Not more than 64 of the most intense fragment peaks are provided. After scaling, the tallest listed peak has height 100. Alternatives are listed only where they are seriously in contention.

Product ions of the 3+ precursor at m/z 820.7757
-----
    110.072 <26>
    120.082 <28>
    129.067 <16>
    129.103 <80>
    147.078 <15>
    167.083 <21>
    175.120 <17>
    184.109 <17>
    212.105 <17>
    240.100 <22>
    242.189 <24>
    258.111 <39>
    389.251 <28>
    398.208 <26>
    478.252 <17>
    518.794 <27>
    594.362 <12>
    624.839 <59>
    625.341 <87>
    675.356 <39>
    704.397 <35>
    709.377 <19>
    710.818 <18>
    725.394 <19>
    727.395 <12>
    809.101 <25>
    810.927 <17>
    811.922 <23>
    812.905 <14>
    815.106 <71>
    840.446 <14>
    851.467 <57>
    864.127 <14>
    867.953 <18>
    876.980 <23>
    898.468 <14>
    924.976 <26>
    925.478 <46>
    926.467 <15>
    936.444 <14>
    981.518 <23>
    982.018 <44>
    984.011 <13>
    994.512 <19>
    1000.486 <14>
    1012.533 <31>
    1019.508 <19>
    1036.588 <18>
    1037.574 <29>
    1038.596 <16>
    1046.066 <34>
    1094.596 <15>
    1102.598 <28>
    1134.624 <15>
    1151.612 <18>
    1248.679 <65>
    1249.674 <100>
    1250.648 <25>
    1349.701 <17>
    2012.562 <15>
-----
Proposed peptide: EQLKIDIGDVTPDGKFSIDTLR
Chance of being right: 0.99
PTMs: none
Chemical formula: C108H178N28O37
Calculated monoisotopic mass: 2459.2908 Da
Intensity explained: 56%
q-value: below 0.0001
Neutral mass: 2459.305 Da
Residues whose order the peaks leave open: E1-Q2, L3-K4, G8-D9, G14-K15, S17-D19, T20-L21
Peak labels: y1+ 175.120 | y3+ 389.251 | y6+ 704.397 | y7+ 851.467 | y9+ 1036.588 | y9++ 518.794 | y10+ 1151.612 | y11+ 1248.679 | y11++ 624.839 | y12+ 1349.701 | y12++ 675.356 | y15++ 810.927 | y17++ 924.976 | y18++ 981.518 | b2+ 258.111 | b6+ 727.395 | b9+ 1012.533 | b2-H2O+ 240.100 | b5-H2O+ 594.362 | b6-H2O+ 709.377 | b9-H2O+ 994.512 | b10-NH3+ 1094.596 | precursor-NH3+++ 815.106 | internal-LK 242.189 | internal-PDGK 398.208 | F immonium 120.082 | y11++ iso1 625.341 | y17++ iso1 925.478 | y18++ iso1 982.018

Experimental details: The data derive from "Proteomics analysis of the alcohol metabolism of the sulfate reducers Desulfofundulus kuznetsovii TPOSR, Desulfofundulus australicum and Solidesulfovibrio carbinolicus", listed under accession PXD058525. Enzyme: trypsin. Which instrument and fragmentation? Orbitrap Exploris 480 and HCD.